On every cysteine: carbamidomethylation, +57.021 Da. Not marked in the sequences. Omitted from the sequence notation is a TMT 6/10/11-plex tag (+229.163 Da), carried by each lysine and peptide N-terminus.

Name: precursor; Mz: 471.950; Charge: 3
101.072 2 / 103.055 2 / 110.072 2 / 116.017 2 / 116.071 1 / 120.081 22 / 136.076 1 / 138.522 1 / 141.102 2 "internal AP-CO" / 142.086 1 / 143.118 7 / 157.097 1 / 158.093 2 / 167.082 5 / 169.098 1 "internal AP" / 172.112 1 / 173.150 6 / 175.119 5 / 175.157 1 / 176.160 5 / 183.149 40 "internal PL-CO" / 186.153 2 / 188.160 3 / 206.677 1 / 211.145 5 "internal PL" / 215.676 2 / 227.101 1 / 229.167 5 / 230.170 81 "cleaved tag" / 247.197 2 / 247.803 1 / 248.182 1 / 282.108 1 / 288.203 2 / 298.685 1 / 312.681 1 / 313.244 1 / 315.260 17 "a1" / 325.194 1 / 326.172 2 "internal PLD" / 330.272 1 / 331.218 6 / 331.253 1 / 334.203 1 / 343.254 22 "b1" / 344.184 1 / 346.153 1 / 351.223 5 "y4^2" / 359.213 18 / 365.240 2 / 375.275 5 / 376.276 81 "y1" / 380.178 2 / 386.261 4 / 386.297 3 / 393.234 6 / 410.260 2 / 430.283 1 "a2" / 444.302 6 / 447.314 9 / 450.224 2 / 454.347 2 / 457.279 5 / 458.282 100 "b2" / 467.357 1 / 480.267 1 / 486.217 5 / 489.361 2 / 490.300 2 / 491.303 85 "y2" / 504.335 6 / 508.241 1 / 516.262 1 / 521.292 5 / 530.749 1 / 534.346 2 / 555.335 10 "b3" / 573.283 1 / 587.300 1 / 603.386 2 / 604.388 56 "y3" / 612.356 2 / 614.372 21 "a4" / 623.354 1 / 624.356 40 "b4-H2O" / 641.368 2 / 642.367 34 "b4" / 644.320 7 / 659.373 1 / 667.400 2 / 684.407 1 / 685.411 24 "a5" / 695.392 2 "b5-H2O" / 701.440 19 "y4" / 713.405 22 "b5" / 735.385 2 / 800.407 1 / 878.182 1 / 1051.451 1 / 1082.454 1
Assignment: IDPSAPLDK
ID confidence: 99%
Other contenders: none in contention
Monoisotopic mass: 1412.8281 Da
Bond coverage: 8 of 8
Protein: Alcohol dehydrogenase class-3 (Adh5, P28474)
Protein positions: 160-168
Residues the ladder does not order: none

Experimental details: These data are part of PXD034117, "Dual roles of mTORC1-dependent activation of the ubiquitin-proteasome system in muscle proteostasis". The sample was obtained from Mus musculus. Conditions of this sample: material: skeletal muscle. The proteins had been digested by trypsin. Data were collected on Q Exactive HF.